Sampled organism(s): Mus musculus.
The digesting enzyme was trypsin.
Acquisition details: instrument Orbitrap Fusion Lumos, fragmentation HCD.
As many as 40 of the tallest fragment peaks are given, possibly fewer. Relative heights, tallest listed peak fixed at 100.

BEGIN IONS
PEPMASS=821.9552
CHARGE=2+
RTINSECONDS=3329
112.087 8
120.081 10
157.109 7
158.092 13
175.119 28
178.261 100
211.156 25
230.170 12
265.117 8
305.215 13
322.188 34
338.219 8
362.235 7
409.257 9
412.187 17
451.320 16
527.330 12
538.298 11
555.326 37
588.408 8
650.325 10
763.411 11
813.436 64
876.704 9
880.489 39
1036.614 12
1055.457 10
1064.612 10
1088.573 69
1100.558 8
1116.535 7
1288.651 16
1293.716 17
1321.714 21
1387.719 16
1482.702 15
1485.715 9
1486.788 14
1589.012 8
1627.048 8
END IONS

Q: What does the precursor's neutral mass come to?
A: 1641.896 Da = 2 × (m/z − 1.00728).

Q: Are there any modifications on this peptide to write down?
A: Negative.

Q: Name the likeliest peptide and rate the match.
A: RVVAEPVELAQEFR [90%]

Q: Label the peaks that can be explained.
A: R-NH3 immonium (112.087); F immonium (120.081); y1-H2O (157.109); y1-NH3 (158.092); y1 (175.119); y2 (322.188); b3-NH3 (338.219); b4-NH3 (409.257); a5 (527.330); b5-NH3 (538.298); b5 (555.326); y5 (650.325); y6 (763.411); prec-NH3++ (813.436); b8 (880.489); a10 (1036.614); b10 (1064.612); y9 (1088.573); y11 (1288.651); a12 (1293.716); b12 (1321.714); y12 (1387.719); y13 (1486.788)

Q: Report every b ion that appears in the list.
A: b5, b8, b10 and b12.

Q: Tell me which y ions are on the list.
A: y1, y2, y5, y6, y9, y11, y12 and y13.

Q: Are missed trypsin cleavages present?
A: Yes; the enzyme missed 1, after R1.